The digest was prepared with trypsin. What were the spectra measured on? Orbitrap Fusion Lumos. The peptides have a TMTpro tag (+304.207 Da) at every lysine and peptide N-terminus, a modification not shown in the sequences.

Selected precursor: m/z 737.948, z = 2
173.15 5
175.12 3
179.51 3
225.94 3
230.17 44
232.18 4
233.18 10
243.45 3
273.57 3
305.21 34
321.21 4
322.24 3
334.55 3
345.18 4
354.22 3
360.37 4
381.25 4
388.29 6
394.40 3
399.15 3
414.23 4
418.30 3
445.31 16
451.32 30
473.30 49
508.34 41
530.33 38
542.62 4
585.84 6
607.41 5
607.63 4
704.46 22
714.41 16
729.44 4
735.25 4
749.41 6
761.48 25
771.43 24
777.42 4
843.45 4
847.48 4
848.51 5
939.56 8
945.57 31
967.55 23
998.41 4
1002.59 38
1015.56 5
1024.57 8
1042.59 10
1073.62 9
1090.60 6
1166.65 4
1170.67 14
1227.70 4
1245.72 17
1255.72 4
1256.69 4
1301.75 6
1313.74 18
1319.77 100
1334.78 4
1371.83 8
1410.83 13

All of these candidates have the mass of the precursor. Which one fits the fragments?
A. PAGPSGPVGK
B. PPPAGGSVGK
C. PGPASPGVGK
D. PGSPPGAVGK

PAGPSGPVGK, listed as A. Match counts for b and y ions: 16 for A, 6 for B, 10 for C and 6 for D.

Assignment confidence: almost certain
Peak annotations:
- 473.30: b2+
- 508.34: y2+
- 530.33: b3+
- 1002.59: y8+
- 305.21: whole tag
- 945.57: y7+
- 451.32: y1+
- 761.48: y5+
- 771.43: b6+
- 967.55: b8+
- 704.46: y4+
- 714.41: b5+
- 445.31: a2+
- 1073.62: y9+
- 1024.57: b9+
- 939.56: a8+
- 848.51: y6+
- 607.41: y3+
- 729.44: prec-NH3++
- 381.25: y5++